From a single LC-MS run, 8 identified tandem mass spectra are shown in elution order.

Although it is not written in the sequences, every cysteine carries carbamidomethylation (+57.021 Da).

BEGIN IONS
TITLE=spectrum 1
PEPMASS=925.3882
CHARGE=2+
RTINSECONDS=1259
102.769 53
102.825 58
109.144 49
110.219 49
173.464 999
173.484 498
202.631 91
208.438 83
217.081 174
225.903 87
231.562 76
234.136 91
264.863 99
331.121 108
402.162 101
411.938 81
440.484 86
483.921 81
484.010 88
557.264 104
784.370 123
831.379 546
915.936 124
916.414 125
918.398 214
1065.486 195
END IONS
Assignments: 831.379 is y7 | 217.081 is b2 | 331.121 is b3 | 402.162 is b4
Ranking:
* SENADTENASPSDEKQQ [90%]

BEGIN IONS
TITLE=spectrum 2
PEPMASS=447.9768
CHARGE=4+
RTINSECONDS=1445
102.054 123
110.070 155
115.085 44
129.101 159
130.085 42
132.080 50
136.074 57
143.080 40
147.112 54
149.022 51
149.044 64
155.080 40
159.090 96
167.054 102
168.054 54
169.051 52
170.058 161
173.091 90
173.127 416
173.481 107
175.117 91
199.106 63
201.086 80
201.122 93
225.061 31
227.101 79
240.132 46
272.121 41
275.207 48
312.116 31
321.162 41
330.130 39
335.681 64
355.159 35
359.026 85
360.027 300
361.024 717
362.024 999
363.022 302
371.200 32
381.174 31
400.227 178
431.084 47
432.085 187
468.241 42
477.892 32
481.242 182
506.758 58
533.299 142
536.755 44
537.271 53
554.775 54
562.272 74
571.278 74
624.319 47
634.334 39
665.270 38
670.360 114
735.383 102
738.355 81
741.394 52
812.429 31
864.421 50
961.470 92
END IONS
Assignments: 147.112 is y1 | 275.207 is y2 | 533.299 is y4 | 634.334 is y5 | 735.383 is y6 | 864.421 is y7 | 961.470 is y8 | 481.242 is y8++ | 321.162 is y8+++ | 129.101 is y1-H2O | 130.085 is y1-NH3 | 536.755 is y9-H2O++ | 240.132 is b2-H2O | 355.159 is b3-H2O | 468.241 is b4-H2O | 102.054 is a1
Ranking:
* EKDLAAAEPETTEEKK [90%]

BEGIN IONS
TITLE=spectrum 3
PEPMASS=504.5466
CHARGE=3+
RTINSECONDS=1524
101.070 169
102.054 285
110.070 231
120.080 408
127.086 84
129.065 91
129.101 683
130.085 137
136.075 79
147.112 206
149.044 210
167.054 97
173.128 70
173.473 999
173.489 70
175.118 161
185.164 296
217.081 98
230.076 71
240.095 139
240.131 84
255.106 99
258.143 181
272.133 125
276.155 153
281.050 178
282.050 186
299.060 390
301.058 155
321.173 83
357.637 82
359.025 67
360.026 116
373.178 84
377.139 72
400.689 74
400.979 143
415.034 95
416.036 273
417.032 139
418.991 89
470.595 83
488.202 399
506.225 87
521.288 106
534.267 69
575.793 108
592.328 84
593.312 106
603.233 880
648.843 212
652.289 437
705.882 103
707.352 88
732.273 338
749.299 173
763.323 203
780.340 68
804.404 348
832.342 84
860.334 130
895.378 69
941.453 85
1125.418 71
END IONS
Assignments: 147.112 is y1 | 276.155 is y2 | 652.289 is y5 | 780.340 is y6 | 272.133 is b2 | 373.178 is b3 | 488.202 is b4 | 603.233 is b5 | 732.273 is b6 | 860.334 is b7 | 129.101 is y1-H2O | 130.085 is y1-NH3 | 258.143 is y2-H2O | 763.323 is y6-NH3 | 255.106 is b2-NH3 | 357.637 is b6-H2O++ | 832.342 is a7 | 101.070 is imm(Q) | 102.054 is imm(E) | 120.080 is imm(F)
Ranking:
* DRTDDEQFNDEK [99%]

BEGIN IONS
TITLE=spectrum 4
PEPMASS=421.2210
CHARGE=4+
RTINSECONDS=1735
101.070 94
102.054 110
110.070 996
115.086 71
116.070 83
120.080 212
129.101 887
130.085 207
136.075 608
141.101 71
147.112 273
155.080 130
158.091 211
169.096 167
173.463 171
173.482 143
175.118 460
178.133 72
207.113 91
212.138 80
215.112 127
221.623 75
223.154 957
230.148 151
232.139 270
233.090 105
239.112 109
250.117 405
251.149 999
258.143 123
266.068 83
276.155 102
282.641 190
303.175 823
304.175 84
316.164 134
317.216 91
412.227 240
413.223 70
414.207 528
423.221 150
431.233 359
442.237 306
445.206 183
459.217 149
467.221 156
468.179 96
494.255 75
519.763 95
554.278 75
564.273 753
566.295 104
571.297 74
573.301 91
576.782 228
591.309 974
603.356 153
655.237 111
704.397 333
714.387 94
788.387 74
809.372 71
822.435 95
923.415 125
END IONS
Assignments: 175.118 is y1 | 232.139 is y2 | 303.175 is y3 | 431.233 is y4 | 230.148 is b2 | 459.217 is b4 | 822.435 is b7 | 519.763 is b9++ | 576.782 is b10++ | 158.091 is y1-NH3 | 215.112 is y2-NH3 | 413.223 is y4-H2O | 414.207 is y4-NH3 | 212.138 is b2-H2O | 467.221 is internal LHSE | 468.179 is internal HSEN | 101.070 is imm(Q) | 102.054 is imm(E) | 110.070 is imm(H)
Ranking:
* TKNDILHSENVQAGR [99%]
Likely also present: HLPAFEK/2 at m/z 421.23, with 147.112 is y1 | 251.149 is b2 | 276.155 is y2 | 423.221 is y3 | 494.255 is y4 | 591.309 is y5 | 704.397 is y6

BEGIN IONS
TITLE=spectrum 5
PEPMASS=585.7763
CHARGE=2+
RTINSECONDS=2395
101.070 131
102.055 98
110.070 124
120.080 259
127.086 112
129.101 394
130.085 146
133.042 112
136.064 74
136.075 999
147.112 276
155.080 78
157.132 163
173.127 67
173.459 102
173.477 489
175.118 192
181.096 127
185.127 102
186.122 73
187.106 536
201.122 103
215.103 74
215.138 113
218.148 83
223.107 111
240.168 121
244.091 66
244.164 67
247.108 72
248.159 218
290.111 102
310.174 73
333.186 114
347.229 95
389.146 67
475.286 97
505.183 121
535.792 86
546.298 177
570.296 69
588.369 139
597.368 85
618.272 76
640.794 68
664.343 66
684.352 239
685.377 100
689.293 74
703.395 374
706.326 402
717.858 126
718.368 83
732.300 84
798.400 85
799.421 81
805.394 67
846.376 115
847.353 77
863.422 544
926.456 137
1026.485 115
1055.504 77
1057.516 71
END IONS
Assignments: 147.112 is y1 | 248.159 is y2 | 347.229 is y3 | 475.286 is y4 | 588.369 is y5 | 703.395 is y6 | 863.422 is y7 | 1026.485 is y8 | 129.101 is y1-H2O | 130.085 is y1-NH3 | 685.377 is y6-H2O | 290.111 is b3-H2O | 389.146 is internal CDI | 101.070 is imm(Q) | 133.042 is imm(C(cam)) | 136.075 is imm(Y)
Ranking:
* GSYCDIQVTK [99%]

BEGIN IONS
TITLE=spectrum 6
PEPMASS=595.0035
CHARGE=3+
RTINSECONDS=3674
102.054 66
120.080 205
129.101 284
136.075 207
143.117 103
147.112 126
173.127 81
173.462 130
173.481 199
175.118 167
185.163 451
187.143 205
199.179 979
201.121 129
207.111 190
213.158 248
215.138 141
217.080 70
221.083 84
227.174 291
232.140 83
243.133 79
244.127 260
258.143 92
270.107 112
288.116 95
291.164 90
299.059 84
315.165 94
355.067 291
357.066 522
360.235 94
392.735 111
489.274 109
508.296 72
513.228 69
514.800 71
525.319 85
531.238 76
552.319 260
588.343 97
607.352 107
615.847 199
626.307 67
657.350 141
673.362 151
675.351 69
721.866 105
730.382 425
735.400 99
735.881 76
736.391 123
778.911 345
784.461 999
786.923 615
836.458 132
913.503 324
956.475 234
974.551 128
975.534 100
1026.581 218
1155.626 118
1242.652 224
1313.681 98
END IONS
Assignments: 175.118 is y1 | 232.140 is y2 | 360.235 is y3 | 489.274 is y4 | 588.343 is y5 | 784.461 is y7 | 392.735 is y7++ | 913.503 is y8 | 1026.581 is y9 | 1155.626 is y10 | 1242.652 is y11 | 1313.681 is y12 | 657.350 is y12++ | 735.400 is y14++ | 778.911 is y15++ | 227.174 is b2 | 199.179 is a2 | 244.127 is internal SGV | 258.143 is internal ISG | 270.107 is internal ASE-H2O | 288.116 is internal ASE | 315.165 is internal EKG | 102.054 is imm(E)
Ranking:
* IISGVASELEPVVEKGR [99%]

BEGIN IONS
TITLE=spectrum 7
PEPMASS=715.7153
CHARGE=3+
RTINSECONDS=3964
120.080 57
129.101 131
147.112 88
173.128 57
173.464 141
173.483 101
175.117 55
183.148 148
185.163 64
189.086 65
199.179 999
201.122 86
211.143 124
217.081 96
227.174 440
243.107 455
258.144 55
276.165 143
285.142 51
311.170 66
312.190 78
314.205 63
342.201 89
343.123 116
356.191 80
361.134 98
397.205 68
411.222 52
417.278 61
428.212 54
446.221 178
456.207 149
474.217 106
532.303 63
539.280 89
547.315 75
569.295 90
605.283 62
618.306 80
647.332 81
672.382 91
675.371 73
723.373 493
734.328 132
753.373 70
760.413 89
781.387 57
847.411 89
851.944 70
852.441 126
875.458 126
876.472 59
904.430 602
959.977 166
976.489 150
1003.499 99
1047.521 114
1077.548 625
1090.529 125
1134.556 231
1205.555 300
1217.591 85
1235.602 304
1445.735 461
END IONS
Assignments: 147.112 is y1 | 417.278 is y4 | 532.303 is y5 | 647.332 is y6 | 760.413 is y7 | 976.489 is y9 | 1047.521 is y10 | 1134.556 is y11 | 1235.602 is y12 | 618.306 is y12++ | 1445.735 is y14 | 723.373 is y14++ | 851.944 is y17++ | 959.977 is y19++ | 227.174 is b2 | 314.205 is b3 | 129.101 is y1-H2O | 258.144 is y5-NH3++ | 1217.591 is y12-H2O | 569.295 is b6-H2O | 199.179 is a2 | 173.128 is internal LS-CO | 183.148 is internal LP-CO | 189.086 is internal TS | 201.122 is internal LS | 211.143 is internal LP | 217.081 is internal SE | 312.190 is internal PIT | 361.134 is internal SESG | 852.441 is y17++ M+1
Ranking:
* ILSESGLPITSATDLDDAAKK [99%]

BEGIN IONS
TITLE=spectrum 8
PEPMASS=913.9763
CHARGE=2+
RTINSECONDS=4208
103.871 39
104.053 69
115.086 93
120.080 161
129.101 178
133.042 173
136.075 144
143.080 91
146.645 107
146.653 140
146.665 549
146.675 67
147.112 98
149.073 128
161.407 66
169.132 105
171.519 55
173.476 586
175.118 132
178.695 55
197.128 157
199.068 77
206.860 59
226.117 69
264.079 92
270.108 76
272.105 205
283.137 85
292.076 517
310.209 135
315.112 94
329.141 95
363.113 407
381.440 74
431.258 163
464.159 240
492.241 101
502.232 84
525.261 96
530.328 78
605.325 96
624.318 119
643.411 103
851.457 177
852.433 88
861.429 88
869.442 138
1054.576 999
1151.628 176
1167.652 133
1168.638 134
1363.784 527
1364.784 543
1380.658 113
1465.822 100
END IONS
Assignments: 147.112 is y1 | 431.258 is y4 | 530.328 is y5 | 643.411 is y6 | 1054.576 is y10 | 1363.784 is y13 | 292.076 is b2 | 363.113 is b3 | 464.159 is b4 | 129.101 is y1-H2O | 264.079 is a2 | 283.137 is internal PNA | 310.209 is internal PVI | 525.261 is internal PNAEI | 104.053 is imm(M) | 133.042 is imm(C(cam)) | 1364.784 is y13 M+1
Ranking:
* MCATPVIPNAEIVGVQK [99%]

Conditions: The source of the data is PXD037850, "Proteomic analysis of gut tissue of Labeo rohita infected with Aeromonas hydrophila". Sample from Labeo rohita. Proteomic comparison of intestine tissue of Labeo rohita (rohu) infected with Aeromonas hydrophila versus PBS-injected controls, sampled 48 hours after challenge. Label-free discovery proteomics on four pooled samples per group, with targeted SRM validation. Proteins were proteolysed with trypsin. Instrument and fragmentation method: Orbitrap Fusion, HCD.